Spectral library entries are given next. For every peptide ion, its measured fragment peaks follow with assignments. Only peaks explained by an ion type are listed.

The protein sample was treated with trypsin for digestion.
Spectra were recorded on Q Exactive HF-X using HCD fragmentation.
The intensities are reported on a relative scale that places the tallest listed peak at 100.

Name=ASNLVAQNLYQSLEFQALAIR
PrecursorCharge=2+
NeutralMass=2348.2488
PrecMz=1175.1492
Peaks
175.122/45% (y1)
200.142/9% (internal-NL-CO)
213.163/8% (internal-LV)
228.138/19% (internal-NL)
255.112/10% (b3-H2O)
273.123/61% (b3)
288.207/29% (y2)
314.151/9% (internal-AQN)
315.170/15% (internal-SNL)
327.207/16% (internal-NLV)
358.213/55% (a4)
359.246/59% (y3)
386.208/98% (b4)
414.241/12% (internal-SNLV)
427.236/9% (internal-AQNL)
457.281/17% (a5)
467.267/12% (b5-H2O)
468.252/26% (b5-NH3)
472.330/30% (y4)
485.278/58% (b5)
538.303/9% (b6-H2O)
539.290/13% (b6-NH3)
543.370/40% (y5)
556.318/22% (b6)
667.350/16% (b7-NH3)
671.431/28% (y6)
781.395/17% (b8-NH3)
798.418/16% (b8)
818.502/51% (y7)
894.476/16% (b9-NH3)
911.510/33% (b9)
947.544/53% (y8)
1057.536/8% (b10-NH3)
1060.630/31% (y9)
1074.565/11% (b10)
1147.663/82% (y10)
1258.700/11% (y11-NH3)
1275.724/68% (y11)
1438.787/100% (y12)
1551.881/36% (y13)
1665.914/54% (y14)
1793.981/28% (y15)
1865.017/51% (y16)
//
Confidence in the match: 99%